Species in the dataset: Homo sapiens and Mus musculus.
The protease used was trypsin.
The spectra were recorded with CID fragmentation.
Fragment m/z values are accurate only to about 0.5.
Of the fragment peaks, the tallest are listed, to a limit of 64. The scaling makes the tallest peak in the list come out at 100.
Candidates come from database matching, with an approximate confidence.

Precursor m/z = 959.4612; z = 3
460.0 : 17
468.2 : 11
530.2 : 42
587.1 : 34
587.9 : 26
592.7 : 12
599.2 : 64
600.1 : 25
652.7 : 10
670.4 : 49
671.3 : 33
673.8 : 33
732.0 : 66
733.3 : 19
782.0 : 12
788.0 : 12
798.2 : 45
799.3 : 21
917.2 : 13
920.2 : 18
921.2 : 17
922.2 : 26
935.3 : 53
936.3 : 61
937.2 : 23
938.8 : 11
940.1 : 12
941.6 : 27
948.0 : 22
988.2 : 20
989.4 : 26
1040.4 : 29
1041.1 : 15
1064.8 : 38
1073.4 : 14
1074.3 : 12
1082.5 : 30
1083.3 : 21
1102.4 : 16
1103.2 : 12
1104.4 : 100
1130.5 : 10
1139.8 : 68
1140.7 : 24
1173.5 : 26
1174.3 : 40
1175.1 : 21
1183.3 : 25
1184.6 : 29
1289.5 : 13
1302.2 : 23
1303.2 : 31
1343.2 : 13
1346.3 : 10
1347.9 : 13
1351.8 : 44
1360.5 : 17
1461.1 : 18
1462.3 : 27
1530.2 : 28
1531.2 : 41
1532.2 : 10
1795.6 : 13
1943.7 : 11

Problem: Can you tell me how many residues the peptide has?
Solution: A total of 24 residues.

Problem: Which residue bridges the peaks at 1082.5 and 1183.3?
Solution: It works out to 100.8, which fits threonine (T) (residue mass 101.0).

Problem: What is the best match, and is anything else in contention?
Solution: [TMT6plex]-ANDSDQGANAEIDYTFHQAPEVVR (prob. 0.99)

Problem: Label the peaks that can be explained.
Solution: 1104.4 -> b18++, 1139.8 -> b19++, 732.0 -> b5, 599.2 -> y5, 935.3 -> y8, 670.4 -> y6, 798.2 -> y7, 1351.8 -> b23++, 530.2 -> b3, 1174.3 -> y21++, 587.1 -> b10++, 673.8 -> y11++, 1082.5 -> y9, 1040.4 -> b17++, 1173.5 -> b10, 1183.3 -> y10, 600.1 -> y5 M+1, 1302.2 -> b22++ or b11, 799.3 -> y7 M+1, 1083.3 -> y9 M+1, 988.2 -> b8, 1102.4 -> b9, 1073.4 -> y19++, 917.2 -> b7, 788.0 -> y13++, 1103.2 -> b9 M+1, 468.2 -> y8++, 1130.5 -> y20++ or b19-H2O++, 1346.3 -> y11

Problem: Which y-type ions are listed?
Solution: y5, y6, y7, y8, y9, y10, y11, y13, y19 and y21.